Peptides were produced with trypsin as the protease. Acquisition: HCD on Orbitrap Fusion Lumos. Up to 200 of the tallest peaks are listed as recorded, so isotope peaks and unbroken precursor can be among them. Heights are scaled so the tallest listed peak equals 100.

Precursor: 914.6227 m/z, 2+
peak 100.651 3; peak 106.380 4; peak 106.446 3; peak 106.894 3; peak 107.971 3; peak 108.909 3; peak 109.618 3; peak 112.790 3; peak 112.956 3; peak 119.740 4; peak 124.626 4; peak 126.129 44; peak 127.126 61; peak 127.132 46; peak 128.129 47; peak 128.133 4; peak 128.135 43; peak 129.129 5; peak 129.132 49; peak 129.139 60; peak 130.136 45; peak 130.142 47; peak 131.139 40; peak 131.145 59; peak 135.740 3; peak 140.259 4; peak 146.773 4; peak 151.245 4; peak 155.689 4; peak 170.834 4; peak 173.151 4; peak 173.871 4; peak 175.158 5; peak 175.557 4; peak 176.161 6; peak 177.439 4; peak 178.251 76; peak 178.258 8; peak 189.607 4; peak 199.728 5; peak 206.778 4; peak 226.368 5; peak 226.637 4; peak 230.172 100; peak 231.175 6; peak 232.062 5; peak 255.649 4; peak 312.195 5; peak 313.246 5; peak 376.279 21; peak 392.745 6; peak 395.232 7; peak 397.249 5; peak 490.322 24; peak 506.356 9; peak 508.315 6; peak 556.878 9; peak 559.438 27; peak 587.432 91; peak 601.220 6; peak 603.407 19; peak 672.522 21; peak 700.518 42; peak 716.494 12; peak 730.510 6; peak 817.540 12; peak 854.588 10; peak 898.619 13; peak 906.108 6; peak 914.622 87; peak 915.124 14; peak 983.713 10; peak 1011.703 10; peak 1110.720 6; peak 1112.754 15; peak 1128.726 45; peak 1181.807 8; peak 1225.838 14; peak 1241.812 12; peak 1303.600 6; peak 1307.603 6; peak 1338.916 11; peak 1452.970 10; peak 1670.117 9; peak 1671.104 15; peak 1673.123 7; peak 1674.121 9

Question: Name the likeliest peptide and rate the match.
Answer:
1. (tmt)-K(tmt)LPTITLLNK(tmt) (0.99)

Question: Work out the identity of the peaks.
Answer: reporter ion 126.129, reporter ion 127.126, reporter ion 127.132, reporter ion 128.129, reporter ion 128.133, reporter ion 128.135, reporter ion 129.129, reporter ion 129.132, reporter ion 129.139, reporter ion 130.136, reporter ion 130.142, reporter ion 131.139, reporter ion 131.145, intact tag 230.172, intact tag 13C 231.175, int. LPT 312.195, y1 376.279, y2 490.322, b5(2+) 506.356, b6(2+) 556.878, a1 559.438, b1 587.432, y3 603.407, a2 672.522, b2 700.518, y4 716.494, y5 817.540, b4 898.619, precursor-17(2+) 906.108, precursor(2+) 914.622, precursor(2+) 13C 915.124, a5 983.713, b5 1011.703, y8-18 1110.720, b6 1112.754, y8 1128.726, b7 1225.838, y9 1241.812, b8 1338.916, b9 1452.970

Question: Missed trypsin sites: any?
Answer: Missed sites: 1, after K1.

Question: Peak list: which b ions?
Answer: b1, b2, b4, b5, b6, b7, b8 and b9.

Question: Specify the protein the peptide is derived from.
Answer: RNAP delta factor (Dhaf_4845, B8FZ88), residues 90 to 99.